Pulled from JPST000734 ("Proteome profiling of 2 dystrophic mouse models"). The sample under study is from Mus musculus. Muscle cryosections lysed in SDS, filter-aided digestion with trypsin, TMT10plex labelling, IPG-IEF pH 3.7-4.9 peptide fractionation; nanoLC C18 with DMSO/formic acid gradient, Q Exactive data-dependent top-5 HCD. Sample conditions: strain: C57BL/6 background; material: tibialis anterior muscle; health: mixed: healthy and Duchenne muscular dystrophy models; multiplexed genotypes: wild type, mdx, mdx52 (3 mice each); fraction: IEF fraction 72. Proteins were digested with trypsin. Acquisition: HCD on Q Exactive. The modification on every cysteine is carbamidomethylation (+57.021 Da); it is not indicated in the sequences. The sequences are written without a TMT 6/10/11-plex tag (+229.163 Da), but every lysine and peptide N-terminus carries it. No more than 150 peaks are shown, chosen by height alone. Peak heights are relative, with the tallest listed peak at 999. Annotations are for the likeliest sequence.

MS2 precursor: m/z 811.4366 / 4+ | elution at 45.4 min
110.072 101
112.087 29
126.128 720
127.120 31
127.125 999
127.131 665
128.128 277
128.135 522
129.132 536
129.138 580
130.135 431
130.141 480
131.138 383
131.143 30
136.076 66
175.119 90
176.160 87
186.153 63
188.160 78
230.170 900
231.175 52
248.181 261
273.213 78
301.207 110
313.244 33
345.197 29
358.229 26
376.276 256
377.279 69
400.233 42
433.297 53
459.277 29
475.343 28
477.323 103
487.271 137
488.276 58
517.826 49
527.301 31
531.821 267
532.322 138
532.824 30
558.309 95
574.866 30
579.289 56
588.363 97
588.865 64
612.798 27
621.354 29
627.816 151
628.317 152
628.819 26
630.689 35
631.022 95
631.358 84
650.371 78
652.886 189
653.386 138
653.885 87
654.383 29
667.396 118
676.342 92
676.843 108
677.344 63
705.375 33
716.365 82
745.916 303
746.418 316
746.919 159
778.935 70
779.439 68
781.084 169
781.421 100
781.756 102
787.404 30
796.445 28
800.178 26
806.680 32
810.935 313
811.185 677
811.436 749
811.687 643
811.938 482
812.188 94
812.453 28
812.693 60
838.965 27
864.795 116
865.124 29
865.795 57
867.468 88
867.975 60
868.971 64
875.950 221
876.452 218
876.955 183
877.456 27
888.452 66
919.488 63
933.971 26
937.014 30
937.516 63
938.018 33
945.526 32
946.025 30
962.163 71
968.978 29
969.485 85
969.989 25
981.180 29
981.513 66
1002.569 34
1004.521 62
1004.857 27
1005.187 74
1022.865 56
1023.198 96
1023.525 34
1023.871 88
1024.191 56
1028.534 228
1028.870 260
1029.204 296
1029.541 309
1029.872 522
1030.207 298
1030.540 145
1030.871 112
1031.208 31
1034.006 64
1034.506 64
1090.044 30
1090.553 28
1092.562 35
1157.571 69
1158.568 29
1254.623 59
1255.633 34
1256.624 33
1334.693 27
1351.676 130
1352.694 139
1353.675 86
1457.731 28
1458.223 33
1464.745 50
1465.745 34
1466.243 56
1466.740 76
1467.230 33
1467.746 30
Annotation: {"376.276": "y1", "477.323": "y2", "1353.675": "y9", "919.488": "y20+++", "981.513": "y22+++", "301.207": "b1", "358.229": "b2", "487.271": "b3", "558.309": "b4", "705.375": "b5", "531.821": "b6++", "588.363": "b7++", "652.886": "b8++", "745.916": "b10++", "838.965": "b12++", "867.468": "b13++", "945.526": "b14++", "630.689": "b14+++", "1334.693": "y19-NH3++", "937.014": "b14-NH3++", "273.213": "a1", "459.277": "a3", "811.436": "p++++", "400.233": "VSGR internal", "112.087": "immonium R-NH3", "230.170": "whole tag", "126.128": "reporter", "127.120": "reporter", "127.125": "reporter", "127.131": "reporter", "128.128": "reporter", "128.135": "reporter", "129.132": "reporter", "129.138": "reporter", "130.135": "reporter", "130.141": "reporter", "131.138": "reporter", "131.143": "reporter", "231.175": "whole tag M+1", "377.279": "y1 M+1", "488.276": "b3 M+1", "532.322": "b6++ M+1", "532.824": "b6++ M+2", "588.865": "b7++ M+1", "653.386": "b8++ M+1", "653.885": "b8++ M+2", "654.383": "b8++ M+3", "746.418": "b10++ M+1", "746.919": "b10++ M+2", "811.687": "p++++ M+1", "811.938": "p++++ M+2", "812.188": "p++++ M+3", "867.975": "b13++ M+1", "937.516": "b14-NH3++ M+1", "938.018": "b14-NH3++ M+2", "946.025": "b14++ M+1"}
Best match: AGEAFKLEADVSGRPPPTM(ox)EWTK with a sodium ion in place of a proton (+21.982 Da) (unlocalised) (65%); alternatively AGEAFKLEADVSGRPPPTMEW(ox)TK, carrying a sodium ion in place of a proton (+21.982 Da) at an undetermined site (10%); alternatively something unlisted (25%)
The peaks do not settle the modification site.